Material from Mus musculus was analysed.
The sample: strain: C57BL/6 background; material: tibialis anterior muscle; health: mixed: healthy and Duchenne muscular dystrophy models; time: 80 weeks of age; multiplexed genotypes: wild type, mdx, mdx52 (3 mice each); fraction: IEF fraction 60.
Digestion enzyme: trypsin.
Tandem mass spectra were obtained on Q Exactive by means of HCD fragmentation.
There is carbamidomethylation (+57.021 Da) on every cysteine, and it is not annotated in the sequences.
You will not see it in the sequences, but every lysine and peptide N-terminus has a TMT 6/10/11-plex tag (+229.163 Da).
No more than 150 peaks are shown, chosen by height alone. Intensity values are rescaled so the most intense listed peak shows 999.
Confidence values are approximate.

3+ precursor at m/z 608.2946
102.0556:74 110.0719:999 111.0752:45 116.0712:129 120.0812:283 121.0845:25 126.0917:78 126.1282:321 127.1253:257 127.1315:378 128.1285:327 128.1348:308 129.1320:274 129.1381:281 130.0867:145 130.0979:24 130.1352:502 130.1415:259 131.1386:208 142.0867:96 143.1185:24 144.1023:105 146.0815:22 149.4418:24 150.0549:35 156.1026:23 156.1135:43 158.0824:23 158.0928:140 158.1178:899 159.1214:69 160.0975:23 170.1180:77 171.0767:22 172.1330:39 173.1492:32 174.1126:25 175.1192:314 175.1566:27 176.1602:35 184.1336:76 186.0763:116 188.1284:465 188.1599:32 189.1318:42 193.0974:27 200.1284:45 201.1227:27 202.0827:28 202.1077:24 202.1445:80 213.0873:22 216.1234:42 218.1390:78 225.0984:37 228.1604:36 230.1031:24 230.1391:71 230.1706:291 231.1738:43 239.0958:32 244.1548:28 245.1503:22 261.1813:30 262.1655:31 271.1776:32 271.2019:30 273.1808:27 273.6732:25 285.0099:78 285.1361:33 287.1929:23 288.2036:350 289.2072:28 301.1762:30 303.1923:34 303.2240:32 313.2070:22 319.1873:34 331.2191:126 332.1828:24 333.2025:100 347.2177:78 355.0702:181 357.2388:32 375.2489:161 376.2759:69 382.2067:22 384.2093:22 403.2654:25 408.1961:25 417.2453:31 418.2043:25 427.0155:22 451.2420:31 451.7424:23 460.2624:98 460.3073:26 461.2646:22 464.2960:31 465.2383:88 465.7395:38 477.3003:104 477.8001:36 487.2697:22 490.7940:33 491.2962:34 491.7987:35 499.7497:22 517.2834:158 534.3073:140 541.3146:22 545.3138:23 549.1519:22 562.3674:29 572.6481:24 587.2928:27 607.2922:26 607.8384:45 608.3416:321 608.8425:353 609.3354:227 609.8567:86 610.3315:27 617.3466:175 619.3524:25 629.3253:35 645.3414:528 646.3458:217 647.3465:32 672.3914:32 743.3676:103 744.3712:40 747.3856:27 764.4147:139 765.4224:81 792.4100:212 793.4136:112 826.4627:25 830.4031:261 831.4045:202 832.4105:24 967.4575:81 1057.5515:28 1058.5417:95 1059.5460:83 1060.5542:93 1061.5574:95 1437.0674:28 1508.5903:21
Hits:
1. TEGQFHSNM(ox)EELR (99%)
Modifications: oxidation on M9
Chemical formula: C73[13C]4H120N21[15N]O27S
Theoretical neutral mass: 1821.8519 Da
Error: +5.5 ppm
Share of listed intensity explained: 56%
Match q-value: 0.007
Source protein: Nesprin-1 (Syne1, Q6ZWR6)
Species: Mus musculus
Stretches of unproven order: S7-E10
Marked peaks:
102.0556: immonium E
110.0719: immonium H
111.0752: immonium H M+1
120.0812: immonium F
121.0845: immonium F M+1
126.1282: reporter
127.1253: reporter
127.1315: reporter
128.1285: reporter
128.1348: reporter
129.1320: reporter
129.1381: reporter
130.1352: reporter
130.1415: reporter
131.1386: reporter
158.0928: y1-NH3
175.1192: y1
230.1706: intact tag
231.1738: intact tag M+1
271.1776: y2-NH3
288.2036: y2
289.2072: y2 M+1
303.2240: a1
331.2191: b1
417.2453: y3
460.2624: b2
461.2646: b2 M+1
465.2383: b6++
465.7395: b6++ M+1
499.7497: b7-H2O++
517.2834: b3
617.3466: a4
629.3253: y5-CH4SO
645.3414: b4
646.3458: b4 M+1
647.3465: b4 M+2
743.3676: y6-CH4SO
744.3712: y6-CH4SO M+1
764.4147: a5
765.4224: a5 M+1
792.4100: b5
793.4136: b5 M+1
830.4031: y7-CH4SO
831.4045: y7-CH4SO M+1
832.4105: y7-CH4SO M+2
967.4575: y8-CH4SO